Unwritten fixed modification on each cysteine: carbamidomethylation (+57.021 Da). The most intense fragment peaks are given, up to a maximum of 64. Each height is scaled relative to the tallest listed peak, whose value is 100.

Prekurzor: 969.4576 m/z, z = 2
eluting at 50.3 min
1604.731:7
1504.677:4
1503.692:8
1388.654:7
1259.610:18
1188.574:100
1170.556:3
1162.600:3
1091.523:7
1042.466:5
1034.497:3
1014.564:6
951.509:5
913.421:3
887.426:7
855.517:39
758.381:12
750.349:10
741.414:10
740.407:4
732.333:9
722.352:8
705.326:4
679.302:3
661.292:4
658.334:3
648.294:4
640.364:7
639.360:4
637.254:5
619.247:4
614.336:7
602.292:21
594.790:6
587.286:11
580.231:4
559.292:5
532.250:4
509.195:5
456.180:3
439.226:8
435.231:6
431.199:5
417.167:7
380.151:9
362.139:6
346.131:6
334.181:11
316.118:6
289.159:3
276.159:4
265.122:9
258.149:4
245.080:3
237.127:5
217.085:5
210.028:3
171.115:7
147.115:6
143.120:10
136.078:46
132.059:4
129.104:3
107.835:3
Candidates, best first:
1. GIYTDEAPGFEGVYYEK | 99%
Mods: none
Molecular formula: C90H124N18O30
Calculated mass: 1936.8731 Da
Bonds covered: 14 of 16
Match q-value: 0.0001
Species: Brochothrix thermosphacta
Precursor neutral mass: 1936.901 Da
Stretches of unproven order: G1-I2, G12-V13
Marked peaks:
1604.731:7 (y14)
1504.677:4 (?)
1503.692:8 (y13)
1388.654:7 (y12)
1259.610:18 (y11)
1188.574:100 (y10)
1170.556:3 (y10-H2O)
1162.600:3 (?)
1091.523:7 (y9)
1042.466:5 (?)
1034.497:3 (y8)
1014.564:6 (?)
951.509:5 (?)
913.421:3 (?)
887.426:7 (y7)
855.517:39 (?)
758.381:12 (y6)
750.349:10 (b7)
741.414:10 (?)
740.407:4 (?)
732.333:9 (b7-H2O)
722.352:8 (?)
705.326:4 (?)
679.302:3 (b6)
661.292:4 (b6-H2O)
658.334:3 (?)
648.294:4 (?)
640.364:7 (?)
639.360:4 (?)
637.254:5 (?)
619.247:4 (?)
614.336:7 (?)
602.292:21 (y4)
594.790:6 (y10++)
587.286:11 (?)
580.231:4 (?)
559.292:5 (?)
532.250:4 (b5-H2O)
509.195:5 (internal YTDE)
456.180:3 (internal YYE)
439.226:8 (y3)
435.231:6 (b4)
431.199:5 (internal PGFE)
417.167:7 (internal TDEA)
380.151:9 (internal YTD)
362.139:6 (internal YTD-H2O)
346.131:6 (internal TDE)
334.181:11 (b3)
316.118:6 (internal DEA)
289.159:3 (?)
276.159:4 (y2)
265.122:9 (internal YT)
258.149:4 (y2-H2O)
245.080:3 (internal DE)
237.127:5 (internal YT-CO)
217.085:5 (internal TD)
210.028:3 (?)
171.115:7 (b2)
147.115:6 (y1)
143.120:10 (a2)
136.078:46 (immonium Y)
132.059:4 (?)
129.104:3 (y1-H2O)
107.835:3 (?)

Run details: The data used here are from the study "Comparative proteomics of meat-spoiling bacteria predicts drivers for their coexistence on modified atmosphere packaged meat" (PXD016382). Sample conditions: material: bacterial cells; medium: meat simulation medium; time: exponential growth phase. Proteins were subjected to digestion with trypsin. MS instrument: Q Exactive HF-X | fragmentation: HCD.